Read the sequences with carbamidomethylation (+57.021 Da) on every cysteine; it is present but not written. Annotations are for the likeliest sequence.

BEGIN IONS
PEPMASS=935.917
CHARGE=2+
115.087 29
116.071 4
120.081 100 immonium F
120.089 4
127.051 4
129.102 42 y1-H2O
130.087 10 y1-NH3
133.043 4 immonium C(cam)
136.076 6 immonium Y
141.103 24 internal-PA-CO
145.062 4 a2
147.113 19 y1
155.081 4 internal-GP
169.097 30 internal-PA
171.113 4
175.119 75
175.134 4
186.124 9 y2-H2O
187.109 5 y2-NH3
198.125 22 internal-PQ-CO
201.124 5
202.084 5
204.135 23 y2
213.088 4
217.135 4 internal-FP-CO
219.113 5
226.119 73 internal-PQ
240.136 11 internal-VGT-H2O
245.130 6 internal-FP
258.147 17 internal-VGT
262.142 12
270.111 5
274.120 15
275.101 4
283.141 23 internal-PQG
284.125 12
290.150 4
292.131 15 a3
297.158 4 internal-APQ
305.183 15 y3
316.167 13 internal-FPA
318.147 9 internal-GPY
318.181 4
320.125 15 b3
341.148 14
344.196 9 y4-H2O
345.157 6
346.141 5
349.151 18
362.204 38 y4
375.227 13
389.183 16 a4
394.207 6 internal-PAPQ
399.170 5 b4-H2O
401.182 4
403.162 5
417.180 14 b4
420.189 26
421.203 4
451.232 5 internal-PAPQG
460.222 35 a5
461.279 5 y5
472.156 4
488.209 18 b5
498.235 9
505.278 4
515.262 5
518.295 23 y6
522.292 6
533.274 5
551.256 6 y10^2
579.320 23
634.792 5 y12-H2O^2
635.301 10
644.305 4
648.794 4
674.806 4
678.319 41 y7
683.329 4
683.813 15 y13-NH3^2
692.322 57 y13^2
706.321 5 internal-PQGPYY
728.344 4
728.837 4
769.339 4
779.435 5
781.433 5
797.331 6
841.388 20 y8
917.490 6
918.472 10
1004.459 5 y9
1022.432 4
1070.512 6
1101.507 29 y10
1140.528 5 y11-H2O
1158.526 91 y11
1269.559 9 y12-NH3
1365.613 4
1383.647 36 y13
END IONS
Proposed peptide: N(+0.98)GFPAPQGPYYCGVGTGK
Probability: 98%
Also possible: none close
Calculated monoisotopic mass: 1869.8356 Da
Explained intensity: 70%
Bond coverage: 14 of 17
Protein: Glutamine synthetase (gln-1, Q86ZF9)
Protein's organism: Neurospora crassa
Stretches of unproven order: N1-F3, P6-Q7

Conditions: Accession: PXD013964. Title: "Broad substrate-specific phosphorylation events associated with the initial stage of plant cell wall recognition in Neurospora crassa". Material from Neurospora crassa was analysed. Sample details: strain: FGSC 2489; genotype: wild type; medium: Vogel's salts, pre-grown on 2% sucrose; treatment: cellobiose; dose: 0.5%; time: 2 minute. Enzyme: trypsin. Instrument = Q Exactive.